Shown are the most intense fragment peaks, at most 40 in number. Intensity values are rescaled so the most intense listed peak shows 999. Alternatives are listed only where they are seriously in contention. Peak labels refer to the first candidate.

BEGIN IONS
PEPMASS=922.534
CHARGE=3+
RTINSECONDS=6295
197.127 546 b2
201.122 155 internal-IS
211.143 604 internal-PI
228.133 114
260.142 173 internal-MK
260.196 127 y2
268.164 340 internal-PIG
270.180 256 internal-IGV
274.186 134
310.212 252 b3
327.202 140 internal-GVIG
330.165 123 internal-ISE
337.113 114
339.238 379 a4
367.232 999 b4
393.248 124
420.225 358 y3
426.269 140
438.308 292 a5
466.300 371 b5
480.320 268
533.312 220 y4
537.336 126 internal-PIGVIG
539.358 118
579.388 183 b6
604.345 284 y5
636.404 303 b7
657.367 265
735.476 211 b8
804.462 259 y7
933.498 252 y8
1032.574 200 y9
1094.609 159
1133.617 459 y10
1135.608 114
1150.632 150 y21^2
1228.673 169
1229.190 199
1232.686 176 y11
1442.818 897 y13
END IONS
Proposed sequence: VPIGVIGVISEMKPLVTVESIALC[Carbamidomethyl]LK
Reliability: 0.99
Formula: C126H221N29O35S2 | Calculated mass: 2764.5846 Da | Intensity explained: 82% | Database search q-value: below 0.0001 | Source protein: Gamma-glutamyl phosphate reductase (proA, A0A0K2GAX5) | Order not shown by the fragments: V1-P2, I9-K13, P14-L15, S20-I21, L25-K26

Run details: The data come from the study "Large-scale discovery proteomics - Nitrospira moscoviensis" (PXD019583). Sample species: Nitrospira moscoviensis. Conditions of this sample: run type: fraction series; strain: M-1; genome: NZ_CP011801.1; material: cells; medium: NOB mineral salts medium with nitrite; setting: membrane bioreactor, steady state; extract: soluble protein fraction, high pH reversed-phase fractionated; fraction: high pH fraction 8. Protease used: trypsin. Acquired on Q Exactive.